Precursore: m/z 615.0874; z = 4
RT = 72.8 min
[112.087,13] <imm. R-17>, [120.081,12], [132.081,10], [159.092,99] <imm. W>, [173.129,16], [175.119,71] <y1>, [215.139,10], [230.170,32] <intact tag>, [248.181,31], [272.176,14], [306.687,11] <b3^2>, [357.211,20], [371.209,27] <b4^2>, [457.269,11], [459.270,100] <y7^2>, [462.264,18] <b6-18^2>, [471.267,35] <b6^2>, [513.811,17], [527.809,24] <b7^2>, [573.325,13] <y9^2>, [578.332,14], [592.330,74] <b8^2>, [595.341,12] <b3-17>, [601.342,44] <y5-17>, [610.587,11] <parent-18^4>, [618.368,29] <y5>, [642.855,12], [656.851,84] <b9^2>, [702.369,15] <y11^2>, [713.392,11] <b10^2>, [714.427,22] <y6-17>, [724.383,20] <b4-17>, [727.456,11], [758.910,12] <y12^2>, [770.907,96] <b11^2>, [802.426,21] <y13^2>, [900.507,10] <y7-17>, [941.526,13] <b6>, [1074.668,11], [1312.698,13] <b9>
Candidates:
1. [+229.1629]-RPEEISIEEIDWLSSLRR 0.99
Modified residues: a TMT 6/10/11-plex tag on the N-terminus | Formula: C105[13C]4H178N29[15N]O34 | Matched intensity: 83% | Backbone bonds with an ion: 11 of 17 | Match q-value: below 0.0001

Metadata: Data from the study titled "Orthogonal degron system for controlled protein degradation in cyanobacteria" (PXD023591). Sample: Synechococcus elongatus PCC 7942 = FACHB-805. Sample details: strain: PCC 7942; method: TMT labelling, nanoLC-MS/MS Q Exactive HF-X, HCD DDA; mixed conditions: uninduced, 2 h induced, 4 h induced degron system (3 replicates each). Digested with trypsin.